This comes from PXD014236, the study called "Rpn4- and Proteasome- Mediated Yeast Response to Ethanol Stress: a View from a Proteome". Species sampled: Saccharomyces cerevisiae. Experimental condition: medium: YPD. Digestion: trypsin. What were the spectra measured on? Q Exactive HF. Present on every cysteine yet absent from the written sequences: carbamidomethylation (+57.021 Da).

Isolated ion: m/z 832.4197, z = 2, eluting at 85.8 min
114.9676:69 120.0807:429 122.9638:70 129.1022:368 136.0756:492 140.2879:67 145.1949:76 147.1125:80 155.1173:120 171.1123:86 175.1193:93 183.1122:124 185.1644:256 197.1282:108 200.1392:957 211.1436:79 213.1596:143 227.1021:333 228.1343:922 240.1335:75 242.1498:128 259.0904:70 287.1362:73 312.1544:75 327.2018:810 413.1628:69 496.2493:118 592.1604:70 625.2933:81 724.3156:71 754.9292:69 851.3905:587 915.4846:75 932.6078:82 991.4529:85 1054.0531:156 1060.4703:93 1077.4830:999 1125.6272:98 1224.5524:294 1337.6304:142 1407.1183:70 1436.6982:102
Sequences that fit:
* NIVLFPEPEESFSR - very strong
Bonds covered: 8 of 13
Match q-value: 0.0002
From protein: cAMP-dependent protein kinase regulatory subunit (BCY1, P07278)
Species: Saccharomyces cerevisiae
Observed mass: 1662.825 Da
Order not fixed by the main ion series: N1-I2, P6-E7, P8-E9, S11-S13
Ion assignments:
120.0807,imm(F)
175.1193,y1
185.1644,internal IV-CO
200.1392,a2
213.1596,internal IV
227.1021,internal PE
228.1343,b2
259.0904,internal EE
327.2018,b3
496.2493,y4
625.2933,y5
851.3905,y7
1060.4703,y9-NH3
1077.4830,y9
1224.5524,y10
1337.6304,y11
1436.6982,y12